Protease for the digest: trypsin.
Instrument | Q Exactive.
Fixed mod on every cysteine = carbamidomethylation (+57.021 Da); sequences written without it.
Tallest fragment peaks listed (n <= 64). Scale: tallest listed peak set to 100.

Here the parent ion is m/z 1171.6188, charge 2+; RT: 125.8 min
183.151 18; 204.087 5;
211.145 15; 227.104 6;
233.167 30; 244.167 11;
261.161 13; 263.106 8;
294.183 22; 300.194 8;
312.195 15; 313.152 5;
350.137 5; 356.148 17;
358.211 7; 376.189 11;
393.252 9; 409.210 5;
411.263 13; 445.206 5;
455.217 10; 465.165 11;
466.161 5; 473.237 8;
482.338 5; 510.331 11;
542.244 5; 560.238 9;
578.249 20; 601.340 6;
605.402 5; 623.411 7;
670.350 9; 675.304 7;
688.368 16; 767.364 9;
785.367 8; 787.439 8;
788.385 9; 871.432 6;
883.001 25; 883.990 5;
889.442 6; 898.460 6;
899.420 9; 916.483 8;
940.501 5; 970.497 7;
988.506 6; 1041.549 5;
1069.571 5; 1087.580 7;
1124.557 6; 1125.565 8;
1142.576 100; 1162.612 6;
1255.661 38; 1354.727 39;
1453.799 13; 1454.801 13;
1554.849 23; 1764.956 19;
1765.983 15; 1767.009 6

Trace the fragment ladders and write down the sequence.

Precursor m/z 1171.6188, charge 2+, neutral mass 2341.223 Da.

The y-ion series, read from the C-terminus, with a start of 19.018 (water plus a proton):
y2 244.167: +225.149 = a gap that could be K + P
y3 358.211: +114.044 = N
y4 473.237: +115.026 = D
y5 601.340: +128.103 = K
y6 688.368: +87.028 = S
y7 787.439: +99.071 = V
y8 916.483: +129.044 = E
y10 1142.576: +226.093 = a gap that could be E + P
y11 1255.661: +113.085 = L/I
y12 1354.727: +99.066 = V
y13 1453.799: +99.072 = V
y14 1554.849: +101.050 = T
Gap from the last y ion to MH+: 787.38 = unidentified residues

The b ladder begins at 1.007 (a proton) and is read from the N-terminus:
b2 261.161: +260.154 = a gap that could be F + L/I
b3 376.189: +115.028 = D
b5 578.249: +202.060 = a gap that could be A + M, or D + S
b6 675.304: +97.055 = P
b7 788.385: +113.081 = L/I
b8 889.442: +101.057 = T
b9 988.506: +99.064 = V
b10 1087.580: +99.074 = V

So far the sequence reads {260.154}D{202.060}PLTVVL{226.093}EVSKDN{225.149}, with masses in place of the unread parts. I and L are not distinguished.

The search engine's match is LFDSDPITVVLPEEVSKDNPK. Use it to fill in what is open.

260.154 Da is LF, whose residues add up to 260.152.
202.060 Da is SD, whose residues add up to 202.059.
226.093 Da is PE, whose residues add up to 226.095.
225.149 Da is PK, whose residues add up to 225.148.
Peptide mass: 2341.205 Da (calculated).

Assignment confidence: secure
Fragment ions:
| m/z | ion |
|---|---|
| 183.151 | internal PI-CO |
| 211.145 | internal PI |
| 227.104 | internal PE |
| 233.167 | a2 |
| 244.167 | y2 |
| 261.161 | b2 |
| 263.106 | internal FD |
| 294.183 | internal PIT-H2O |
| 300.194 | internal TVV |
| 312.195 | internal PIT |
| 350.137 | internal FDS |
| 356.148 | internal PEE |
| 358.211 | y3 |
| 376.189 | b3 |
| 411.263 | internal PITV |
| 445.206 | b4-H2O |
| 455.217 | internal PEEV |
| 465.165 | internal FDSD |
| 473.237 | y4 |
| 510.331 | internal PITVV |
| 560.238 | b5-H2O |
| 578.249 | b5 |
| 601.340 | y5 |
| 670.350 | y6-H2O |
| 675.304 | b6 |
| 688.368 | y6 |
| 787.439 | y7 |
| 788.385 | b7 |
| 871.432 | b8-H2O |
| 883.001 | y16^2 |
| 889.442 | b8 |
| 898.460 | y8-H2O |
| 916.483 | y8 |
| 940.501 | y17^2 |
| 970.497 | b9-H2O |
| 988.506 | b9 |
| 1041.549 | y19^2 |
| 1069.571 | b10-H2O |
| 1087.580 | b10 |
| 1124.557 | y10-H2O |
| 1125.565 | y10-NH3 |
| 1142.576 | y10 |
| 1162.612 | p-H2O^2 |
| 1255.661 | y11 |
| 1354.727 | y12 |
| 1453.799 | y13 |
| 1454.801 | y13+i |
| 1554.849 | y14 |